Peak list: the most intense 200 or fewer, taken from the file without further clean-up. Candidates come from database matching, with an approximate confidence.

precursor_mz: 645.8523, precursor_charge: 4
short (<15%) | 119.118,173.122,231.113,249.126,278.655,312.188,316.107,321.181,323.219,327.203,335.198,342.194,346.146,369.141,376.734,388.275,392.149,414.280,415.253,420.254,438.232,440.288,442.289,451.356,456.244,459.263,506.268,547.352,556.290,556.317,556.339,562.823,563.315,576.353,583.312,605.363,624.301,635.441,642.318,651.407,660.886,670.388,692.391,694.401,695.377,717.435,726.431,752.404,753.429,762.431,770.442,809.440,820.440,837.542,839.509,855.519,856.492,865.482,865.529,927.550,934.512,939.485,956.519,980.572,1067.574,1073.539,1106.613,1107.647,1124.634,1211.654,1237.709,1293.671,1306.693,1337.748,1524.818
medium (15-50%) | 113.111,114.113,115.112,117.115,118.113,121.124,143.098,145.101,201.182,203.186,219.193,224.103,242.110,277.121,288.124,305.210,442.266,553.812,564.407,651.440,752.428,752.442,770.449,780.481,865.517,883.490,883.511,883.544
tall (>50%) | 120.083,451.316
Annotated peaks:
mz,ion
451.316,y(1)
564.407,y(2)
651.440,y(3)
780.481,y(4)
927.550,y(5)
956.519,y(15)++
442.266,b(1)
556.317,b(2)
335.198,b(3)++
770.449,b(4)
883.544,b(5)
980.572,b(6)
1124.634,b(8)
562.823,b(8)++
1237.709,b(9)
1524.818,b(12)
752.442,b(4)-H2O
865.517,b(5)-H2O
1106.613,b(8)-H2O
553.812,b(8)-H2O++
660.886,b(10)-H2O++
414.280,a(1)
392.149,int. DEF
456.244,int. PSGLT
113.111,tag reporter
114.113,tag reporter
115.112,tag reporter
117.115,tag reporter
118.113,tag reporter
119.118,tag reporter
Suggested sequence: (+304.21)-HNLTLPSGLTADEFESLK(+304.21)
Chance of being right: 0.99
PTMs: an iTRAQ 8-plex tag on the N-terminus and an iTRAQ 8-plex tag on K18 | Formula: C101[13C]14H186N28[15N]2O36 | Calculated mass: 2579.4056 Da | Error: -9.9 ppm | Matched intensity: 39% | Bond coverage: 14 of 17 | Species: Arachis hypogaea

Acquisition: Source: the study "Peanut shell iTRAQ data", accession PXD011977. Sample: Arachis hypogaea. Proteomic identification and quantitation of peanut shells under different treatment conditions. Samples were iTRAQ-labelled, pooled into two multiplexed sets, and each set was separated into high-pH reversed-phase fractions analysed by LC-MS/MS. Conditions of this sample: run type: fraction series; material: shell; extract: high-pH reversed-phase peptide fraction; itraq channels: mixed treatment conditions. Digestion was done with trypsin. Instrument = TripleTOF 5600.